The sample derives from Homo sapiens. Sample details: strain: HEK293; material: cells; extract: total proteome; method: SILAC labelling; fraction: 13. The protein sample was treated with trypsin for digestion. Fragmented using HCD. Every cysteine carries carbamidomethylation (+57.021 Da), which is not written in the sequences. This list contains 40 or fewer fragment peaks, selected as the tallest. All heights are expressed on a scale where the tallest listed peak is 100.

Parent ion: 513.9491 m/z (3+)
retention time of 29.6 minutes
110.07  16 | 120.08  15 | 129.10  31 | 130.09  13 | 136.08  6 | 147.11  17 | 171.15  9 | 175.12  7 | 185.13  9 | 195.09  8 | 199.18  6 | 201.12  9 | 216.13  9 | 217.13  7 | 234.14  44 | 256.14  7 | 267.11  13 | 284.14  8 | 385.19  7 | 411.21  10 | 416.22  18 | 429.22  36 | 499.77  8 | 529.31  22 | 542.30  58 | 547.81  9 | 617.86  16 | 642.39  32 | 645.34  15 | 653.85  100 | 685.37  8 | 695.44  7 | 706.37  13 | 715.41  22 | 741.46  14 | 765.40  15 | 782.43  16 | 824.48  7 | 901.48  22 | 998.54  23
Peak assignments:
| m/z | ion |
|---|---|
| 147.11 | y1 +K |
| 234.14 | y2 +S |
| 715.41 | y6 |
| 901.48 | y7 +W |
| 998.54 | y8 +P |
| 499.77 | y8++ |
| 429.22 | b4 |
| 542.30 | b5 +L |
| 547.81 | b9++ |
| 653.85 | b11++ +PD |
| 129.10 | y1-H2O |
| 130.09 | y1-NH3 |
| 216.13 | y2-H2O |
| 411.21 | b4-H2O |
| 645.34 | b11-NH3++ |
| 256.14 | int. PW-CO |
| 284.14 | int. PW |
| 765.40 | int. PWLRPD |
Leading candidate: RNGTLPWLRPDSK (99%)
PTMs: none
Theoretical neutral mass: 1538.8318 Da
Share of listed intensity explained: 63%
From protein: S-adenosylmethionine synthase isoform type-2 (MAT2A, P31153)
Protein positions: 169-181